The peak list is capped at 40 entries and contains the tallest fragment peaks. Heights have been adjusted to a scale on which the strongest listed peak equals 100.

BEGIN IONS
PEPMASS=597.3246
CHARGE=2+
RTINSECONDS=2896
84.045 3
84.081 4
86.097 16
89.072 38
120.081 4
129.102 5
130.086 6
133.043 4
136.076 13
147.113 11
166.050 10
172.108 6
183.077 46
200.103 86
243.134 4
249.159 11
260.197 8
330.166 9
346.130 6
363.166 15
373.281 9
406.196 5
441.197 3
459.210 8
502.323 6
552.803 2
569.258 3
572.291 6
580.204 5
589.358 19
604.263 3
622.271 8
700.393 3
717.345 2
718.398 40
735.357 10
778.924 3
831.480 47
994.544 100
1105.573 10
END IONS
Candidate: AQYLESELIK (firm, 99%)
Molecular formula: C54H88N12O18 | Theoretical neutral mass: 1192.6340 Da | Explained intensity: 81% | Backbone bonds with an ion: 8 of 9 | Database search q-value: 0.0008 | Source protein: Uncharacterized protein (GSPATT00013763001, A0D5L6) | Location: 323-332 | Species: Paramecium tetraurelia | Order not fixed by the main ion series: A1-Q2
Explained peaks:
ion	m/z
y1	147.11
y2	260.20
y3	373.28
y4	502.32
y5	589.36
y6	718.40
y7	831.48
y8	994.54
b2	200.10
b3	363.17
y1-H2O	129.10
y1-NH3	130.09
y6-H2O	700.39
y9-NH3	1105.57
y9-H2O^2	552.80
b2-NH3	183.08
a2	172.11
LE internal	243.13
LES internal	330.17
YLE internal	406.20
LESE internal	459.21
immonium E-H2O	84.05
immonium K-NH3	84.08
immonium L/I	86.10
immonium Y	136.08

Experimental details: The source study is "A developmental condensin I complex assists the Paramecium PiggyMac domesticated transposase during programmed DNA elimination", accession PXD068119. The origin of the sample is Paramecium tetraurelia. Digestion of the proteins employed trypsin. The instrument used was timsTOF Pro 2.